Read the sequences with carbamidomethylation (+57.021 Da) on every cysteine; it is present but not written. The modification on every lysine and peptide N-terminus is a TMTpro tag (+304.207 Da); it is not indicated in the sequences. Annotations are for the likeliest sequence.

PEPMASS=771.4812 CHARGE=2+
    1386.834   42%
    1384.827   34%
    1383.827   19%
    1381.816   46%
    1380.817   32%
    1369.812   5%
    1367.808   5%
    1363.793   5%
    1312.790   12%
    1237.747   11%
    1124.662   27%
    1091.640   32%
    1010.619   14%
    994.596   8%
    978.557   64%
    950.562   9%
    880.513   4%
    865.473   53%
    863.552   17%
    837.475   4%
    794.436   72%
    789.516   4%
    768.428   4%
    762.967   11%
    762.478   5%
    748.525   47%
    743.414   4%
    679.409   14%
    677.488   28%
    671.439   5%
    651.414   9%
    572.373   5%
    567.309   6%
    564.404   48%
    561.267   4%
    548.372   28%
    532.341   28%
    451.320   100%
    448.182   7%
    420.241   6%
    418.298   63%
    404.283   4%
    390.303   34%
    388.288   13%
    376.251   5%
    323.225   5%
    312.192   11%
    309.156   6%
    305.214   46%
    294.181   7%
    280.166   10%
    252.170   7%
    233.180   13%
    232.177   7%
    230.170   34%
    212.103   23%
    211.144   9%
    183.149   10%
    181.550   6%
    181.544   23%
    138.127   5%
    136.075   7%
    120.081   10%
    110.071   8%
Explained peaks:
451.32,y1 +K
564.40,y2 +L
677.49,y3 +L
748.53,y4 +A
863.55,y5 +D
1010.62,y6 +F
1124.66,y7 +N
418.30,b1 +I
532.34,b2 +N
679.41,b3 +F
794.44,b4 +D
865.47,b5 +A
978.56,b6 +L
1091.64,b7 +L
390.30,a1
651.41,a3
837.48,a5
950.56,a6
762.48,precursor-H2O++
762.97,precursor-NH3++
448.18,int NFDA
120.08,immonium F
305.21,intact tag
First choice: INFDALLK, 0.99
Molecular formula: C60[13C]14H122N12[15N]4O18
Calculated mass: 1540.9474 Da
Precursor mass error: +0.3 ppm
Matched intensity: 60%
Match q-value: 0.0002
From protein: Bax inhibitor 1 (Tmbim6, Q9D2C7)
Position in protein: 8-15
Observed mass: 1540.948 Da
Order not fixed by the main ion series: none

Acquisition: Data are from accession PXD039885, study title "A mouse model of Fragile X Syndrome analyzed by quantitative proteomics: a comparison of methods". The sample originates from Mus musculus. Recorded for this sample: material: cerebellum; tmt mix: wild type and Fmr1 knockout. Peptides were generated by digestion with trypsin. Acquisition details: instrument Orbitrap Eclipse, fragmentation HCD.